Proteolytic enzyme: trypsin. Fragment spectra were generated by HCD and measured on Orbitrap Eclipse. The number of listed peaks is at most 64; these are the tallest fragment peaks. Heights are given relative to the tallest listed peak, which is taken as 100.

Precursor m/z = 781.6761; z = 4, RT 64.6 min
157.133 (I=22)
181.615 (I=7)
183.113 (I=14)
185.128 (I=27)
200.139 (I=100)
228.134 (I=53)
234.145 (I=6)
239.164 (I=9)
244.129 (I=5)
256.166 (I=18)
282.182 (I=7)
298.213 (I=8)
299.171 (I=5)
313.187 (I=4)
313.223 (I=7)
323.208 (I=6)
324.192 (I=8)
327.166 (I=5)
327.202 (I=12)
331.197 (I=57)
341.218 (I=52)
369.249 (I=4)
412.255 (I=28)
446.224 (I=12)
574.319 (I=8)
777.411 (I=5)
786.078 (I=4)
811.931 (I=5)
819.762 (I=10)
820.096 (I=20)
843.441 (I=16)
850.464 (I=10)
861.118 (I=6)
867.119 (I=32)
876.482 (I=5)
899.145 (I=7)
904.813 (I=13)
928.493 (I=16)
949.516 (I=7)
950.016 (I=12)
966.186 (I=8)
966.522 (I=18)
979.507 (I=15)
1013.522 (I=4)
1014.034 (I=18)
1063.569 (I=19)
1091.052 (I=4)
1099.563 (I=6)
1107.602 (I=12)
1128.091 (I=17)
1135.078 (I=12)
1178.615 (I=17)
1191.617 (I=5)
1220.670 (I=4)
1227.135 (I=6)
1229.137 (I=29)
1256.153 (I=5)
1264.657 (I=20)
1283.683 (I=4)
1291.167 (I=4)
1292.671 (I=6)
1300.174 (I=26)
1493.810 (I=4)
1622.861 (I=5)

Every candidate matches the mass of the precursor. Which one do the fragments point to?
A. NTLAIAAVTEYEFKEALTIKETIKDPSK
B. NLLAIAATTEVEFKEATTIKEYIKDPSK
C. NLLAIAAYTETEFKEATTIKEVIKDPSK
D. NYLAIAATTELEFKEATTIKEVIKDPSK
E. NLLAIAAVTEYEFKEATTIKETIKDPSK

Candidate B, NLLAIAATTEVEFKEATTIKEYIKDPSK.

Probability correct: 99%
Identified fragments: a2+ 200.139, y3+ 331.197, b2+ 228.134, b3+ 341.218, y23+++ 867.119, y21++ 1229.137, b4+ 412.255, int(LA) 185.128, y23++ 1300.174, int(LA-CO) 157.133, y21+++ isotope 820.096, y22++ 1264.657, y18++ 1063.569, y17++ 1014.034, int(AIA) 256.166, y26+++ isotope 966.522, y19++ 1128.091, y20++ 1178.615, y22+++ 843.441, y25+++ 928.493, y8+ 979.507, y24+++ 904.813, y9+ 1107.602, y16++ isotope 950.016, int(AIAA) 327.202, y4+ 446.224, y21+++ 819.762, y7+ 850.464, y5+ 574.319, b3-NH3+ 324.192, y26+++ 966.186, int(LLA) 298.213, y16++ 949.516, a3+ 313.223, b3-H2O+ 323.208, y2+ 234.145, y22-NH3++ 1256.153, y14++ 811.931, p-NH3++++ 777.411, int(KD) 244.129, y14+ 1622.861, y20+++ 786.078, y23-H2O++ 1291.167, y3-H2O+ 313.187, y13+ 1493.810, int(LAIA) 369.249